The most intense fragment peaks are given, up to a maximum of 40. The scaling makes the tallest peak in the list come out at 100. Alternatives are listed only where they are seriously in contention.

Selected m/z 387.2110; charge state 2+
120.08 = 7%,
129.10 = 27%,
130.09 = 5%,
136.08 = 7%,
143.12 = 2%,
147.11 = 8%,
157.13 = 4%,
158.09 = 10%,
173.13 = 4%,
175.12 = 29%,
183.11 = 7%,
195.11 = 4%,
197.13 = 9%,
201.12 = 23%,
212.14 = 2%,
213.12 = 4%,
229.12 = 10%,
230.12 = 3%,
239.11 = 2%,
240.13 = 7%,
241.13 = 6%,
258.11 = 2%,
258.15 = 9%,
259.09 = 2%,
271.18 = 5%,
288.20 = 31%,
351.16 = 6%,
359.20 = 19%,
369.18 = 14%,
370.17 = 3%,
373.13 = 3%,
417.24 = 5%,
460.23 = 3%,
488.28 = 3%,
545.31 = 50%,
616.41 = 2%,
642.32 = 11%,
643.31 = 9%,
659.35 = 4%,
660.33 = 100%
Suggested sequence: LDGAEIR (99%)
Elemental formula: C32H56N10O12
Precursor error: -0.6 ppm
Explained intensity: 61%
Bond coverage: 6 of 6
Protein match: C-type lectin domain-containing protein (A0A8P4KKM1)
Peak identities: 158.09: y1-NH3, 175.12: y1, 201.12: a2, 229.12: b2, 258.11: GAE internal, 271.18: y2-NH3, 288.20: y2, 373.13: DGAE internal, 417.24: y3, 488.28: y4, 545.31: y5, 642.32: y6-H2O, 660.33: y6

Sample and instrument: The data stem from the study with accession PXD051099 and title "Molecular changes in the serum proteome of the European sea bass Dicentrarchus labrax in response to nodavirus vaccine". Sampled organism(s): Dicentrarchus labrax. Sample conditions: material: blood serum. The digestion used trypsin. Run on Orbitrap Exploris 480.